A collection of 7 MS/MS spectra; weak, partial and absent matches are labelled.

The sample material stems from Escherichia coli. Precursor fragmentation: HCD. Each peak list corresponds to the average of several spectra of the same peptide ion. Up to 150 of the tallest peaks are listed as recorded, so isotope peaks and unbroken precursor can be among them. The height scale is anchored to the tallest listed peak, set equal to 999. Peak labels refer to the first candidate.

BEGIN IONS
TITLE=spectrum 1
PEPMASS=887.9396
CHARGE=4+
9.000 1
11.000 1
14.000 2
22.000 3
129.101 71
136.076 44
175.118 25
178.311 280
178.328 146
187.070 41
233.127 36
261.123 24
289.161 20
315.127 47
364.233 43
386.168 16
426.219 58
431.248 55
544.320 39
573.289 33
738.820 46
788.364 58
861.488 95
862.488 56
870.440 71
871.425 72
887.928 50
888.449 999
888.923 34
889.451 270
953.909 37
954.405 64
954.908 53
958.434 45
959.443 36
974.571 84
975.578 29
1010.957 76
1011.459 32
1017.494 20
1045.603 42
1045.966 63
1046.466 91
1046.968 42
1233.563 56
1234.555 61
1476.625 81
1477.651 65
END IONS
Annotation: y1 175.12; int GE 187.07; y2 289.16; int GEQ 315.13; b3 364.23; int AGEQ 386.17; y3 426.22; b7^2 431.25; y4 573.29; y12^2 738.82; y6 788.36; b7 861.49; b7+i 862.49; y7-18 871.43; parent^4 887.93; y16^2 953.91; y16^2+i 954.41; y16^2+2i 954.91; b8 974.57; b8+i 975.58; y8 1017.49; b9 1045.60; y18^2 1045.97; y18^2+i 1046.47; y18^2+2i 1046.97; y10 1233.56; y10+i 1234.56; y12 1476.63; y12+i 1477.65
Leading candidate: ILHIQQQLAGEQVALSDEVN[Deamidated]QSEQTTNFHNR (0.80); or ILHIQQQLAGEQVALSDEVNQSEQTTN[Deamidated]FHNR (0.10)

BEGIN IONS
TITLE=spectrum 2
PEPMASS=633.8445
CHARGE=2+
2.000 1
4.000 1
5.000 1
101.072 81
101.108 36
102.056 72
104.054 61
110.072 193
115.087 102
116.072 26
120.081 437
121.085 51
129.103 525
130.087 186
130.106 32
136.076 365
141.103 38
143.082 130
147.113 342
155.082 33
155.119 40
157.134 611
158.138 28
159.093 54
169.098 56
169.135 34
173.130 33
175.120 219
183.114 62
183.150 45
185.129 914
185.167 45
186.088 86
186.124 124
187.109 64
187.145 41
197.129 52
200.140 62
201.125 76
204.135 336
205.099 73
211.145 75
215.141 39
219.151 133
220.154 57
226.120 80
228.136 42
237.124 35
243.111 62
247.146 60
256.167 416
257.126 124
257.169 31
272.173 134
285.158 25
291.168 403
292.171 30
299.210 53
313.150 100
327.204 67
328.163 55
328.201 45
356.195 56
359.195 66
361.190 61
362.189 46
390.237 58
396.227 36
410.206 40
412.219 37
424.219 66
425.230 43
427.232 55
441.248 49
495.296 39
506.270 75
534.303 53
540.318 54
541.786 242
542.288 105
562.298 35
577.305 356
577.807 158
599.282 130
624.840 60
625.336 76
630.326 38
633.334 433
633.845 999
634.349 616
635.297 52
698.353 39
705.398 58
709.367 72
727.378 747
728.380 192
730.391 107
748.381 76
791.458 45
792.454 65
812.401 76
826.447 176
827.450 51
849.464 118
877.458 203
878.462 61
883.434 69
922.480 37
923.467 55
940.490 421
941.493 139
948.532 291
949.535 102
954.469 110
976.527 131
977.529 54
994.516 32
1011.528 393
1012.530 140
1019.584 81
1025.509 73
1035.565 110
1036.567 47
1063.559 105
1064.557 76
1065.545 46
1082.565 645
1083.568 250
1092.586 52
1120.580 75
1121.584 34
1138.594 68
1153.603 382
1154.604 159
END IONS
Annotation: imm(K) 101.11; int AA-28 115.09; imm(F) 120.08; imm(F)+i 121.09; int AA 143.08; a2 157.13; a2+i 158.14; y1 169.10; int VP-28 169.14; b2 185.13; int AN 186.09; int VS 187.11; int VP 197.13; int FV-28 219.15; y2 226.12; int FV 247.15; b3 256.17; int AAN 257.13; b3+i 257.17; int ANV 285.16; a4 299.21; y3 313.15; b4 327.20; int AAAN 328.16; int AANV 356.20; y4 412.22; b5-17 424.22; b5 441.25; y10^2 506.27; b6 540.32; y11^2 541.79; y11^2+i 542.29; y12^2 577.31; y12^2+i 577.81; parent-18^2 624.84; parent-17^2 625.34; y6 630.33; parent^2 633.85; parent^2+i 634.35; y7-18 709.37; y7 727.38; y7+i 728.38; y8 826.45; y8+i 827.45; y9-18 922.48; y9-17 923.47; y9 940.49; y9+i 941.49; y10 1011.53; y10+i 1012.53; y11-17 1065.55; y11 1082.57; y11+i 1083.57; y12 1153.60; y12+i 1154.60
Leading candidate: IAAANVPAFVSGK plus a sodium ion in place of a proton (+21.982 Da), site not determined (0.99)

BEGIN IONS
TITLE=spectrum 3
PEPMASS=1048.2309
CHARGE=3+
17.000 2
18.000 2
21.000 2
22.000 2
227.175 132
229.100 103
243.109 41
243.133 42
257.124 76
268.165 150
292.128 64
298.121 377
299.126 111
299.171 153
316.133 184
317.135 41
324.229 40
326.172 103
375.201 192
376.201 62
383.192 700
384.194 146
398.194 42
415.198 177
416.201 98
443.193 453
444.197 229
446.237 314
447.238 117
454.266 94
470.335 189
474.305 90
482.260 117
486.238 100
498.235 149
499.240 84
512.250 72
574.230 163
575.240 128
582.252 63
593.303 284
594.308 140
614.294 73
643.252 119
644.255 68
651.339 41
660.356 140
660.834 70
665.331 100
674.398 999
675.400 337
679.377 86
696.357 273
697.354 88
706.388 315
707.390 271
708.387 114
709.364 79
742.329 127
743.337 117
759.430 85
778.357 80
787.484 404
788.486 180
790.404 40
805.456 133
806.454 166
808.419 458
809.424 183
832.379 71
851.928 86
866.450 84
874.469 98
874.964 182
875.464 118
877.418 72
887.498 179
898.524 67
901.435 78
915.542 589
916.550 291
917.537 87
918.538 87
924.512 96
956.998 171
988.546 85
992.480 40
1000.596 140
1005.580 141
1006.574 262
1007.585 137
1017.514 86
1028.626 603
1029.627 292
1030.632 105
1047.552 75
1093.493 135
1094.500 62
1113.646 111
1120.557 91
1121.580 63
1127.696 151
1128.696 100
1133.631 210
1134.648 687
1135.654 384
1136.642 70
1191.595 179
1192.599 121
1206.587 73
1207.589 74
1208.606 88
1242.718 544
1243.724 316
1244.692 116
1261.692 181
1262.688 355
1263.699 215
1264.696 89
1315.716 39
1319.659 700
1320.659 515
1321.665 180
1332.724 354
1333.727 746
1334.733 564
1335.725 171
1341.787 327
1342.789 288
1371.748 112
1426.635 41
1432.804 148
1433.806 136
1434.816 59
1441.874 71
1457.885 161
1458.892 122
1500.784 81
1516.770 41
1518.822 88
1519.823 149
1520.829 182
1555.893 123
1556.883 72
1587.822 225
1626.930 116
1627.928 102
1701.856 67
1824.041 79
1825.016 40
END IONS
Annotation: b2 227.18; int PVA 268.17; int Q[Deamidated]PV 326.17; int PVAD 383.19; int PSQA 384.19; int PVADV 482.26; b12^2 660.83; y6 674.40; y6+i 675.40; b6 679.38; b13^2 709.36; y7 787.48; y7+i 788.49; b7-18 790.40; y15-17^2 805.46; b7 808.42; b7+i 809.42; b16^2 851.93; y8-17 898.52; b17^2 901.44; y8 915.54; y8+i 916.55; y9 1028.63; y9+i 1029.63; y9+2i 1030.63; b10 1120.56; b10+i 1121.58; y10 1127.70; y10+i 1128.70; b11 1191.60; b11+i 1192.60; y11 1242.72; y11+i 1243.72; y12 1341.79; y12+i 1342.79; b14 1516.77; y14 1555.89; y14+i 1556.88; b15 1587.82; y15 1626.93; y15+i 1627.93
Leading candidate: IITDVHEPSQAQ[Deamidated]PVADVVDVIQLPAFLAR (0.95)
Molecular formula: C142H228N36O44

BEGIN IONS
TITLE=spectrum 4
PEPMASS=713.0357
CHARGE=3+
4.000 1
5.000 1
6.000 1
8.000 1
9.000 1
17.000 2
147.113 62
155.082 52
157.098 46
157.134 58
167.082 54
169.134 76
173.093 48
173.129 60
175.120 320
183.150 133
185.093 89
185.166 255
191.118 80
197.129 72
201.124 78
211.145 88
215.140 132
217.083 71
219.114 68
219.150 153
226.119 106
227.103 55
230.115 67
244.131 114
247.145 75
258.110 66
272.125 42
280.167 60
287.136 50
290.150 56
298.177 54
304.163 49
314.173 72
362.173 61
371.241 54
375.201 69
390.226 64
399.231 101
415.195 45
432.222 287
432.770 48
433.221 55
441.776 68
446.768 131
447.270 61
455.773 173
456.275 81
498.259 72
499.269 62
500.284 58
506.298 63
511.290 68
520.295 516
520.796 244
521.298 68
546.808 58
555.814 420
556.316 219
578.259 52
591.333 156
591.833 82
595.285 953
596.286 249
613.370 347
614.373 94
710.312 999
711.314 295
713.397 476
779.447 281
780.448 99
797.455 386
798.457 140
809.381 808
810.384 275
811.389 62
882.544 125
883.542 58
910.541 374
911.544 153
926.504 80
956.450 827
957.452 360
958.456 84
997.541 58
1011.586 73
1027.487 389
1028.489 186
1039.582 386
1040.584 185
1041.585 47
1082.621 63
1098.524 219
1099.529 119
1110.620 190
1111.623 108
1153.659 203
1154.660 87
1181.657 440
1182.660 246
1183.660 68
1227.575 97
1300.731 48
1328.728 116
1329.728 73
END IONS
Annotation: int PS-28 157.10; int PS-18 167.08; int SL-28 173.13; y1 175.12; int PS 185.09; int AF-28 191.12; b2-18 197.13; int SL 201.12; b2 215.14; int AF 219.11; int FV-28 219.15; int EP 227.10; int FV 247.15; int GAE 258.11; int EAA 272.13; int PSL-18 280.17; y2-17 287.14; int AAF 290.15; int PSL 298.18; y2 304.16; int LEA 314.17; int FVD 362.17; b3 371.24; y3 375.20; b7-18^2 390.23; b7^2 399.23; y4-17 415.20; y4 432.22; y4+i 433.22; b8-18^2 446.77; b8-18^2+i 447.27; b8^2 455.77; b8^2+i 456.28; int PSLEA 498.26; int TRIE 500.28; b9-18^2 511.29; b9^2 520.30; b9^2+i 520.80; b9^2+2i 521.30; b10-18^2 546.81; b10^2 555.81; b10^2+i 556.32; y5-17 578.26; b11^2 591.33; b11^2+i 591.83; y5 595.29; y5+i 596.29; b5 613.37; b5+i 614.37; y6 710.31; y6+i 711.31; b7-18 779.45; b7-18+i 780.45; b7 797.46; b7+i 798.46; y7 809.38; y7+i 810.38; y7+2i 811.39; a8 882.54; a8+i 883.54; b8 910.54; b8+i 911.54; y8 956.45; y8+i 957.45; y8+2i 958.46; a9 1011.59; y9 1027.49; y9+i 1028.49; b9 1039.58; b9+i 1040.58; b9+2i 1041.59; a10 1082.62; y10 1098.52; y10+i 1099.53; b10 1110.62; b10+i 1111.62; a11 1153.66; a11+i 1154.66; b11 1181.66; b11+i 1182.66; b11+2i 1183.66; y11 1227.58; a12 1300.73; b12 1328.73; b12+i 1329.73
Leading candidate: ITRIEPSLEAAFVDYGAER (0.99)
Molecular formula: C95H149N25O31

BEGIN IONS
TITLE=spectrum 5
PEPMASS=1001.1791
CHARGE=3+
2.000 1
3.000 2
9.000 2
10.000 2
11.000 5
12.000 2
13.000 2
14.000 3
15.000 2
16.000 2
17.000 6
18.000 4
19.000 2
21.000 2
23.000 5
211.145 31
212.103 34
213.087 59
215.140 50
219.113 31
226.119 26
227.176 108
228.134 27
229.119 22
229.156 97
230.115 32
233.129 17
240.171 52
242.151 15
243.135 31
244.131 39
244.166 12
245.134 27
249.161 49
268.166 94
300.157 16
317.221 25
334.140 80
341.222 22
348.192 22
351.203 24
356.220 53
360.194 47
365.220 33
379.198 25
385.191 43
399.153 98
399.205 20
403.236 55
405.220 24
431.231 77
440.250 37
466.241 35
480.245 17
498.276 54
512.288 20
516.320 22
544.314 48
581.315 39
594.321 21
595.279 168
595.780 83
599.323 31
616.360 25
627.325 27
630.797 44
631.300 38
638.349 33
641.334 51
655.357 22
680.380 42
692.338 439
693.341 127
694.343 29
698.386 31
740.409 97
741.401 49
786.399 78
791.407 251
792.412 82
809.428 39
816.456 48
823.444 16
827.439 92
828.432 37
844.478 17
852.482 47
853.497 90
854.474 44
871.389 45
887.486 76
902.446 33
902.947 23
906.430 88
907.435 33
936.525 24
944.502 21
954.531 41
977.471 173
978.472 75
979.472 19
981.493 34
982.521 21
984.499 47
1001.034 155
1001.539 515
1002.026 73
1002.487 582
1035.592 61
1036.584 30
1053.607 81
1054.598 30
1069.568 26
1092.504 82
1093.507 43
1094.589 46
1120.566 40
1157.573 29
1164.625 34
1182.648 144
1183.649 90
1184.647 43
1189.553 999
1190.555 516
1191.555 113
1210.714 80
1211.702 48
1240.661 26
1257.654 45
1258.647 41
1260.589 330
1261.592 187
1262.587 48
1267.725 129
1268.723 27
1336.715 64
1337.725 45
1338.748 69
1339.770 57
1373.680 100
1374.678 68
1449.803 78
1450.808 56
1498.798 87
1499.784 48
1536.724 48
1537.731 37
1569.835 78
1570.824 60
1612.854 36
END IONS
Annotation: int PD 213.09; int LT 215.14; b2 227.18; int VE 229.12; int LE 243.14; int YIA 348.19; b3 356.22; int PGMV 385.19; int PDAD 399.15; y3 466.24; int PGMVL 498.28; y4 595.28; int PGMVLT 599.32; y11^2 630.80; y11^2+i 631.30; b6 641.33; y5 692.34; y5+i 693.34; y5+2i 694.34; b7 740.41; b7+i 741.40; y6 791.41; y6+i 792.41; b8 853.50; y7 906.43; y7+i 907.44; b9-18 936.53; b9 954.53; y8 977.47; y8+i 978.47; y8+2i 979.47; b10-18 1035.59; b10-18+i 1036.58; b10 1053.61; b10+i 1054.60; y9 1092.50; y9+i 1093.51; b11-18 1164.63; b11 1182.65; b11+i 1183.65; b11+2i 1184.65; y10 1189.55; y10+i 1190.56; y10+2i 1191.56; y11 1260.59; y11+i 1261.59; y11+2i 1262.59; y12 1373.68; y12+i 1374.68; y13 1536.72; y13+i 1537.73
Leading candidate: ILEPGMVLTVEP[Oxidation]GLYIAPDADVPEQYR (0.99)
Molecular formula: C136H213N31O43S

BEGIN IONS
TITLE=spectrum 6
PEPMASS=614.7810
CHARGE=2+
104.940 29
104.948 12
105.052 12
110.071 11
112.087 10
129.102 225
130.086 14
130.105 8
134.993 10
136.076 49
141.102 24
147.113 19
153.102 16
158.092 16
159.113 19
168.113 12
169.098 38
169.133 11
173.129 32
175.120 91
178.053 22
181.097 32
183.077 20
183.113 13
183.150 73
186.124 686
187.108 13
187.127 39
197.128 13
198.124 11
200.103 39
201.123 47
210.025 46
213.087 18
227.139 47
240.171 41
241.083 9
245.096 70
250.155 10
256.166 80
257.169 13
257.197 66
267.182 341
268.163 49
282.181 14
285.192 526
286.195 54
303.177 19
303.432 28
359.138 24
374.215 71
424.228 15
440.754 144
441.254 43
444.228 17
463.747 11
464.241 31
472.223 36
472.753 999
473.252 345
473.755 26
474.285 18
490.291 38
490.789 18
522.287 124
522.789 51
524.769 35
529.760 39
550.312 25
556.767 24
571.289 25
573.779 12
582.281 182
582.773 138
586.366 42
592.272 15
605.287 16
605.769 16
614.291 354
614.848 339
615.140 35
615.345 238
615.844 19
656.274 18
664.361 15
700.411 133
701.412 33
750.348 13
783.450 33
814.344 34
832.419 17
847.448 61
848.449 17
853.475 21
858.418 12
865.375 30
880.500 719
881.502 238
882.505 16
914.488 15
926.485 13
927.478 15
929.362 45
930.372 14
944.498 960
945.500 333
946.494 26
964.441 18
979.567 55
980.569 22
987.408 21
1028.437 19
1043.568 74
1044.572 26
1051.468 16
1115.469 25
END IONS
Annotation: y1-18 129.10; y1-17 130.09; y1-18+i 130.11; y1 147.11; a2 173.13; b2-18 183.11; b2 201.12; b3-18 282.18; parent-64^2 582.77; y5-64 592.27; parent-18^2 605.77; y5 656.27; y7-64 750.35; y7 814.34; y8-64 865.38; y8 929.36; y8+i 930.37; y9-64 964.44; y9 1028.44; y10-64 1051.47; y10 1115.47
Leading candidate: ISVDSATM[Oxidation]M[Oxidation]NK (0.90)
Molecular formula: C48H85N13O20S2

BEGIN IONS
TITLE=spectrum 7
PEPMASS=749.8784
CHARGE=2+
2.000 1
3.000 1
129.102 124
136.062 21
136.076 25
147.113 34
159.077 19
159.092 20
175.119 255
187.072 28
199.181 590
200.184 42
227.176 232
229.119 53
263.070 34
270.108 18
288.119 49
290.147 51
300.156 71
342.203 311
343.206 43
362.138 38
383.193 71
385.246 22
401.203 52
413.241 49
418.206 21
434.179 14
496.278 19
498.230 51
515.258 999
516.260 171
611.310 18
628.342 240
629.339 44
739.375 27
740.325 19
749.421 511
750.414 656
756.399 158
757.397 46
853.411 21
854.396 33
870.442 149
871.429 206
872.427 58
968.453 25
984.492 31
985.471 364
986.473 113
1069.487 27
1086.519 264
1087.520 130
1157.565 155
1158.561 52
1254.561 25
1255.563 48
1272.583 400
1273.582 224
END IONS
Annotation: int DA-28 159.08; y1 175.12; int DA 187.07; a2 199.18; a2+i 200.18; b2 227.18; int LD 229.12; int DAT-18 270.11; int DAT 288.12; y2 290.15; int LDA 300.16; b3 342.20; b3+i 343.21; a4 385.25; int LDAT 401.20; b4 413.24; y3 418.21; b5-18 496.28; y4-17 498.23; y4 515.26; y4+i 516.26; b6-17 611.31; y6-17 739.38; y6 756.40; y6+i 757.40; b8-18 853.41; b8-17 854.40; y8-17 968.45; b9 984.49; y8 985.47; y8+i 986.47; y9-17 1069.49; y9 1086.52; y9+i 1087.52; y10 1157.57; y10+i 1158.56; y11-17 1255.56; y11 1272.58; y11+i 1273.58
Leading candidate: ILDATNN[Deamidated]QLPQDR (0.60); or ILDATN[Deamidated]NQLPQDR (0.35)